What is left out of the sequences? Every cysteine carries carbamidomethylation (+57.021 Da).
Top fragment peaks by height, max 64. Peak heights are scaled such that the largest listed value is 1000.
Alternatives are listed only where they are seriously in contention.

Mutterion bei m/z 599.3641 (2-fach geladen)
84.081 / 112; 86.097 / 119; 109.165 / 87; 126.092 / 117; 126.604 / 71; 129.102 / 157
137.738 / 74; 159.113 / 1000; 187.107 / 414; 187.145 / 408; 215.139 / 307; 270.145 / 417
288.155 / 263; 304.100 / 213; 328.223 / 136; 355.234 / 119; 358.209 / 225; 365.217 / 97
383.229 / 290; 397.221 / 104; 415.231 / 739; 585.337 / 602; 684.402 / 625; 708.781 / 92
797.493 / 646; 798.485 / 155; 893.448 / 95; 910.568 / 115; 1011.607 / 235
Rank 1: SVTLLVK(ac)GPNK
Est. probability: 99%
Lower-ranked matches: none
Molecular formula: C54H96N14O16 | Calculated mass: 1196.7129 Da | Error: +0.6 ppm | Share of listed intensity explained: 88% | Bond coverage: 7 of 10 | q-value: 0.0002 | Neutral mass: 1196.714 Da | Stretches of unproven order: S1-V2, P9-K11
Identified fragments:
84.081 / 112 imm(K-NH3); 86.097 / 119 imm(L/I); 109.165 / 87 unassigned; 126.092 / 117 imm(K(ac)-NH3); 126.604 / 71 unassigned; 129.102 / 157 y1-H2O
137.738 / 74 unassigned; 159.113 / 1000 a2; 187.107 / 414 b2; 187.145 / 408 internal-TL-CO; 215.139 / 307 internal-TL; 270.145 / 417 b3-H2O
288.155 / 263 b3; 304.100 / 213 unassigned; 328.223 / 136 internal-TLL; 355.234 / 119 unassigned; 358.209 / 225 y3; 365.217 / 97 unassigned
383.229 / 290 b4-H2O; 397.221 / 104 y4-H2O; 415.231 / 739 y4; 585.337 / 602 y5; 684.402 / 625 y6; 708.781 / 92 unassigned
797.493 / 646 y7; 798.485 / 155 unassigned; 893.448 / 95 unassigned; 910.568 / 115 y8; 1011.607 / 235 y9

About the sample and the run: The sample was sourced from Mus musculus. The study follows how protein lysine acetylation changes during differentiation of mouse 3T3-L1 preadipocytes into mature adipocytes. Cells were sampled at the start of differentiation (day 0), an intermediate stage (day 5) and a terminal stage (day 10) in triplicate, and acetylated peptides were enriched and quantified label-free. Experimental condition: strain: 3T3-L1; material: differentiating adipocyte cells; extract: acetyl-lysine peptide immunoaffinity enrichment. Protein digestion was performed with trypsin. The instrument in this experiment was Q Exactive HF.